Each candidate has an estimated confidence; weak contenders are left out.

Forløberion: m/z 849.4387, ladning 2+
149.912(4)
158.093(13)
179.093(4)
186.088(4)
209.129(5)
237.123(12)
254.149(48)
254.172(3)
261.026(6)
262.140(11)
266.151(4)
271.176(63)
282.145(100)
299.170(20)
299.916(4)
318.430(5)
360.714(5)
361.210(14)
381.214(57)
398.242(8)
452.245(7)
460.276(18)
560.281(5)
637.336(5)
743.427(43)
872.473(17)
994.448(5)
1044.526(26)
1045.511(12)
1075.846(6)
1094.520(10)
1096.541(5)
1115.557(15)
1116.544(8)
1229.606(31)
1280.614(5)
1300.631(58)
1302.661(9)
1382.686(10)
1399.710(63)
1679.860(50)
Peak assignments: 262.140 y2, 361.210 y3, 460.276 y4, 743.427 y7, 872.473 y8, 1044.526 y10, 1115.557 y11, 1229.606 y12, 1300.631 y13, 1399.710 y14, 186.088 b1, 299.170 b2, 398.242 b3, 1382.686 y14-NH3, 282.145 b2-NH3, 381.214 b3-NH3, 452.245 b4-NH3, 637.336 b6-NH3, 158.093 a1, 271.176 a2
Candidate: [+57.0215]-QIVANAGDEPSVVVDK
Confidence: uncertain
Measured neutral mass: 1696.863 Da

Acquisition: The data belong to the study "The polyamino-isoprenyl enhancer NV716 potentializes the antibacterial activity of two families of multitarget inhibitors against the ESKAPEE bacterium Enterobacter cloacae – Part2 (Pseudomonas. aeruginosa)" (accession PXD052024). The sample under study is from Pseudomonas aeruginosa BWHPSA046. Sample details: strain: PAO1; material: total cell lysate; extract: streptavidin enrichment of desthiobiotin-clicked proteins. Proteins were subjected to digestion with trypsin. Instrument: Q Exactive Plus. Processing: isotope clusters collapsed and converted to charge 1; other peaks left as measured.